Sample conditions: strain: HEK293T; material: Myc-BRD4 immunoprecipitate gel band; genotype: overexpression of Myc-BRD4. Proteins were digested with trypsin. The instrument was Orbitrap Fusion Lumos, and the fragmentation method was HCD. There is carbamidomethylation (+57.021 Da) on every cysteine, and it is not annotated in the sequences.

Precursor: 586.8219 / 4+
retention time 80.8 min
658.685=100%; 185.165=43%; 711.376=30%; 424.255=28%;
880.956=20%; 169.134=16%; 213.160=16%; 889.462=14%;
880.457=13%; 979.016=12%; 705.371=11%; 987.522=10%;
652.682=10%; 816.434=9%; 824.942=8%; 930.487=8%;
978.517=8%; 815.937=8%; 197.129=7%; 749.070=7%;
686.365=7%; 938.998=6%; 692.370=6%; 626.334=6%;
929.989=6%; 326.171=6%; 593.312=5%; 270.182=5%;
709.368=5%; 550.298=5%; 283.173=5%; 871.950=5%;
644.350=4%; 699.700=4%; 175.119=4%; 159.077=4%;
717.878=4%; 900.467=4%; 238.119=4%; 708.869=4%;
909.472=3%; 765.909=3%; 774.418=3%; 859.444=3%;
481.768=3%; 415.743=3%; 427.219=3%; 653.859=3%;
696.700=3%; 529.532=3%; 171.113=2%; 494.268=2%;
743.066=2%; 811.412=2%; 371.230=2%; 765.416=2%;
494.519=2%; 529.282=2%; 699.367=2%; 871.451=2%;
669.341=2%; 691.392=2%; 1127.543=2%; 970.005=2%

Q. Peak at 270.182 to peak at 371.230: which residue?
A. The peaks are 101.048 apart, matching threonine (T) with residue mass 101.048.

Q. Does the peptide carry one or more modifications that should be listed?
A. No modifications to list.

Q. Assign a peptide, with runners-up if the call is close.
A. VLGTPVETIELTEDRRAFAAR (confident)

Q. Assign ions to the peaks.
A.
  159.077 internal GT
  169.134 internal PV-CO
  171.113 internal LG
  175.119 y1
  185.165 a2
  197.129 internal PV
  213.160 b2
  270.182 b3
  283.173 y7+++
  326.171 internal PVE
  371.230 b4
  415.743 y7-NH3++
  424.255 y7++
  427.219 internal TPVE
  481.768 y8++
  550.298 y14+++
  593.312 y15+++
  626.334 y16+++
  644.350 y11-H2O++
  658.685 y17+++
  669.341 internal PVETIE
  692.370 y18+++
  708.869 y12-H2O++
  709.368 y12-NH3++
  711.376 y19+++
  717.878 y12++
  749.070 y20+++
  765.416 y13-H2O++
  765.909 y13-NH3++
  774.418 y13++
  815.937 y14-H2O++
  816.434 y14-NH3++
  824.942 y14++
  880.457 y15-H2O++
  880.956 y15-NH3++
  889.462 y15++
  929.989 y16-H2O++
  930.487 y16-NH3++
  938.998 y16++
  978.517 y17-H2O++
  979.016 y17-NH3++
  987.522 y17++